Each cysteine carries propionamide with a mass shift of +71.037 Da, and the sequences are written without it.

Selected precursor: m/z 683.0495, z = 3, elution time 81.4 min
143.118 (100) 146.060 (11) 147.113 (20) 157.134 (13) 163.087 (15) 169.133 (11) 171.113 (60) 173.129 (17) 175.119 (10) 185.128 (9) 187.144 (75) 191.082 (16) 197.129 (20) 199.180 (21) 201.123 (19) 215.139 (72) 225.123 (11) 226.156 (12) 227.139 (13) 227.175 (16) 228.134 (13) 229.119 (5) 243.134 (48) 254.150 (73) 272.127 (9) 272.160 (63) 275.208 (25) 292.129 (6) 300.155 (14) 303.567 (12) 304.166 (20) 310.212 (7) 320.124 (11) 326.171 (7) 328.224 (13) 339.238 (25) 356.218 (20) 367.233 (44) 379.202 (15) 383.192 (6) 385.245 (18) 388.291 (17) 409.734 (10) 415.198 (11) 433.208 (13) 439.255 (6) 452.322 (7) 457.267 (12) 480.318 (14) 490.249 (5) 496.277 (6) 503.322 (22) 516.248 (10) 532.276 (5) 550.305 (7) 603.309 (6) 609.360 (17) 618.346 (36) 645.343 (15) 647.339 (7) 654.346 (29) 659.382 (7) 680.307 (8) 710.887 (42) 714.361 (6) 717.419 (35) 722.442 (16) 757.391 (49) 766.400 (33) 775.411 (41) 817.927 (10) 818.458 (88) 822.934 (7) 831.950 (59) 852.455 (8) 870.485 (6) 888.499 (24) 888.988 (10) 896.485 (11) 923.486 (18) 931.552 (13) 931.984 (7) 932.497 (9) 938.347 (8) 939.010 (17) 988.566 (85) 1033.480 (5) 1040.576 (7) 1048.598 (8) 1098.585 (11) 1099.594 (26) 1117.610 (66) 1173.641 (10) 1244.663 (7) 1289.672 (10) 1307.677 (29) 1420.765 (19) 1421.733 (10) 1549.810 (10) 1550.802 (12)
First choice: GLTLIELW[Trp->Kynurenin]EGLTVDDIKK
Certainty: highly likely
PTMs: oxidation to kynurenine on W8
Calculated monoisotopic mass: 2046.1249 Da
Share of listed intensity explained: 78%
From protein: Succinyl-CoA:3-ketoacid-coenzyme A transferase (OXCT1, A0A3Q1LIX4)
Residues: 483-500
Assignments:
- a2, 143.12
- y7, 818.46
- y9, 988.57
- internal LT-CO, 187.14
- b3-H2O, 254.15
- internal LT, 215.14
- y10, 1117.61
- b3, 272.16
- b2, 171.11
- y14 2+, 831.95
- internal IE, 243.13
- b4-H2O, 367.23
- y12 2+, 710.89
- y13 2+, 775.41
- y5, 618.35
- y6, 717.42
- y13-H2O 2+, 766.40
- y11 2+, 654.35
- y11, 1307.68
- y10-H2O, 1099.59
- y2, 275.21
- y15 2+, 888.50
- y4, 503.32
- internal LI-CO, 199.18
- internal LW[Trp->Kynurenin], 304.17
- internal LIE, 356.22
- y1, 147.11
- internal LT-H2O, 197.13
- y12, 1420.77
- internal TV, 201.12
- b4, 385.25
- b6-H2O, 609.36
- internal TV-CO, 173.13
- y3, 388.29
- y16 2+, 939.01
- b7-H2O, 722.44
- internal LI, 227.18
- y11-H2O 2+, 645.34
- b5-H2O, 480.32
- internal EGL, 300.16
- internal ELW[Trp->Kynurenin], 433.21
- internal LTL, 328.22
- y8, 931.55
- y13 iso1, 1550.80
- y8-H2O 2+, 457.27
- internal IE-H2O, 225.12
- b10-H2O, 1098.59
- internal W[Trp->Kynurenin]E, 320.12
- internal ELW[Trp->Kynurenin]-H2O, 415.20
- y13, 1549.81
- y11-H2O, 1289.67
- y7 2+, 409.73
- internal LTL-H2O, 310.21
- y10-H2O 2+, 550.31
- internal W[Trp->Kynurenin]E-CO, 292.13
- internal DI, 229.12

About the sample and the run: This one is from Bos taurus. Experimental condition: strain: German Holstein; material: kidney cortex and medulla; medium: total mixed ration, 15% crude protein. Cleaved with trypsin. Spectra were acquired on Q Exactive HF.